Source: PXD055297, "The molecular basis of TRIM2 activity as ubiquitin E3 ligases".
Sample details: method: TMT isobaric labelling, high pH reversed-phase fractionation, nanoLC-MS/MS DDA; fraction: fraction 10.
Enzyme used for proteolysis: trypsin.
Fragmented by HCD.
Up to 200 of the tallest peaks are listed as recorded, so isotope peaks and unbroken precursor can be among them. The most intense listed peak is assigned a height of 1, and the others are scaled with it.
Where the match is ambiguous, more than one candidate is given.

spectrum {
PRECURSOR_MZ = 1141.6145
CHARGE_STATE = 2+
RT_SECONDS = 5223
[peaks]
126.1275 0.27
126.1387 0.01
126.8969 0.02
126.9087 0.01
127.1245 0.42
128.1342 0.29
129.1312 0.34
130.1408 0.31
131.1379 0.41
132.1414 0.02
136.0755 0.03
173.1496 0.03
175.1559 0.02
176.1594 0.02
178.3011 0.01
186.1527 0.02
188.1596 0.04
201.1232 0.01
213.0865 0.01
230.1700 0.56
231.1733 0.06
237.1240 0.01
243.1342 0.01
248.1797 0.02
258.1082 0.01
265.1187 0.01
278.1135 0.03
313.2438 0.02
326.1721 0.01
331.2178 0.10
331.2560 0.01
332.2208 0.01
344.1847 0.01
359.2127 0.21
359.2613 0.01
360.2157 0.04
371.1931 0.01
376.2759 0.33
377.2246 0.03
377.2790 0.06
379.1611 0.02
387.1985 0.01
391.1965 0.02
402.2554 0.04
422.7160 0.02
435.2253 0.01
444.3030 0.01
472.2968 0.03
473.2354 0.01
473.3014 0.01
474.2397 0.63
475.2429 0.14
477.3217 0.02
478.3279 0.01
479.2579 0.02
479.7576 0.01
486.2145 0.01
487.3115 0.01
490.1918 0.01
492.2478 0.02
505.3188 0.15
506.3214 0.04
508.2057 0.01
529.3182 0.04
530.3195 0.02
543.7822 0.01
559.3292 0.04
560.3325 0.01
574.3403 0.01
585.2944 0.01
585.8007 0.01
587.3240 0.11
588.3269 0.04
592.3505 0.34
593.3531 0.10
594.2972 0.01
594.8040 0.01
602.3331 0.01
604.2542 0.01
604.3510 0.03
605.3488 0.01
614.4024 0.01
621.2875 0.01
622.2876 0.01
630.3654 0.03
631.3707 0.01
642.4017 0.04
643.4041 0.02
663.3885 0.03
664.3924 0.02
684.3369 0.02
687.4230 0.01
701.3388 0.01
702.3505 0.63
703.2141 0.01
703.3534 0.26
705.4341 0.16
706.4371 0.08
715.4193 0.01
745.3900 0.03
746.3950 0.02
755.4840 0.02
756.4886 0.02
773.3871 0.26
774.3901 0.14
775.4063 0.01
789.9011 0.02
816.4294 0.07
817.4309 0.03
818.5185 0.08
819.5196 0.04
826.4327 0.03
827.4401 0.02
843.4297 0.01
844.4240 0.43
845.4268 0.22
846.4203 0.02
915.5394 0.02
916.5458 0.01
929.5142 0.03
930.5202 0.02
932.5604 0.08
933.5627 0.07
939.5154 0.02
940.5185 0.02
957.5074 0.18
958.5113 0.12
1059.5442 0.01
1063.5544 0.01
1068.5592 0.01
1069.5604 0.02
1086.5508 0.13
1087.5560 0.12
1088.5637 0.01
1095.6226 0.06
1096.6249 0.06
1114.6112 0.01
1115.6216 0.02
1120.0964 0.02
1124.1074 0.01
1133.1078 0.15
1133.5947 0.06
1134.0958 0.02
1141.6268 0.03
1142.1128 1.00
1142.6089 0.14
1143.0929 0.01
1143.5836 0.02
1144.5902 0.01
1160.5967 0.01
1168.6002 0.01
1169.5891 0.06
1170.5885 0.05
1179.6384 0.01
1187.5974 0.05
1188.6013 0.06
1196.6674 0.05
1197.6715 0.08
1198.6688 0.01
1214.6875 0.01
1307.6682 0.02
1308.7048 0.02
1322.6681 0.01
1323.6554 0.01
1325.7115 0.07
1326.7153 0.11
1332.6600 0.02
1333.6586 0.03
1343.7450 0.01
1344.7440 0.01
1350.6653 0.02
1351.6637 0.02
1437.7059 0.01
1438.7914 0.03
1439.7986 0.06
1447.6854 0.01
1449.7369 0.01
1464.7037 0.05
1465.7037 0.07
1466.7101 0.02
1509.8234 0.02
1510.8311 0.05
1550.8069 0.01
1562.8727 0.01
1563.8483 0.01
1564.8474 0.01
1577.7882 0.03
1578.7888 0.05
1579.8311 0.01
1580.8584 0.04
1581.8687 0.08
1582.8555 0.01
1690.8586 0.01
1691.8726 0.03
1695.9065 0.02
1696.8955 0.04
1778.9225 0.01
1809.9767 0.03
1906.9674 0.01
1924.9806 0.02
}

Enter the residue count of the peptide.
16 residues.

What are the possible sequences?
(tmt)-EDIDAAIETYNLLSEK(tmt)
Assignment confidence: 99%

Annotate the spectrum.
126.1275	tag reporter
127.1245	tag reporter
128.1342	tag reporter
129.1312	tag reporter
130.1408	tag reporter
131.1379	tag reporter
132.1414	tag reporter+i
136.0755	immonium Y
201.1232	internal-LS
230.1700	intact tag
231.1733	intact tag+i
237.1240	internal-TY-CO
243.1342	internal-IE
258.1082	internal-DAA
265.1187	internal-TY
278.1135	internal-YN
331.2178	a1
332.2208	a1+i
359.2127	b1
360.2157	b1+i
371.1931	internal-IDAA
376.2759	y1
377.2790	y1+i
379.1611	internal-TYN
391.1965	internal-YNL
474.2397	b2
475.2429	b2+i
487.3115	y2-H2O
492.2478	internal-TYNL
505.3188	y2
506.3214	y2+i
508.2057	internal-ETYN
559.3292	a3
560.3325	a3+i
574.3403	y3-H2O
587.3240	b3
588.3269	b3+i
592.3505	y3
593.3531	y3+i
684.3369	b4-H2O
687.4230	y4-H2O
702.3505	b4
703.3534	b4+i
705.4341	y4
706.4371	y4+i
745.3900	a5
746.3950	a5+i
773.3871	b5
774.3901	b5+i
816.4294	a6
817.4309	a6+i
818.5185	y5
819.5196	y5+i
844.4240	b6
845.4268	b6+i
915.5394	y6-NH3
916.5458	y6-NH3+i
929.5142	a7
930.5202	a7+i
932.5604	y6
933.5627	y6+i
957.5074	b7
958.5113	b7+i
1086.5508	b8
1087.5560	b8+i
1088.5637	b8+2i
1095.6226	y7
1096.6249	y7+i
1133.1078	prec-NH3(2+)
1169.5891	b9-H2O
1170.5885	b9-H2O+i
1179.6384	y8-NH3
1187.5974	b9
1188.6013	b9+i
1196.6674	y8
1197.6715	y8+i
1198.6688	y8+2i
1322.6681	a10
1325.7115	y9
1326.7153	y9+i
1332.6600	b10-H2O
1350.6653	b10
1351.6637	b10+i
1438.7914	y10
1447.6854	b11-NH3
1464.7037	b11
1465.7037	b11+i
1466.7101	b11+2i
1509.8234	y11
1562.8727	y12-H2O
1563.8483	y12-NH3
1564.8474	y12-NH3+i
1577.7882	b12
1578.7888	b12+i
1580.8584	y12
1690.8586	b13
1695.9065	y13

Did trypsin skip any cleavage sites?
Zero.

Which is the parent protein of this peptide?
Ribonucleoside-diphosphate reductase large subunit (Rrm1, P07742, Mus musculus), residues 181 to 196.

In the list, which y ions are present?
y1, y2, y3, y4, y5, y6, y7, y8, y9, y10, y11, y12 and y13.

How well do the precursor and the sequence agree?
The error is +2.2 ppm relative to the theoretical m/z of 1141.6120.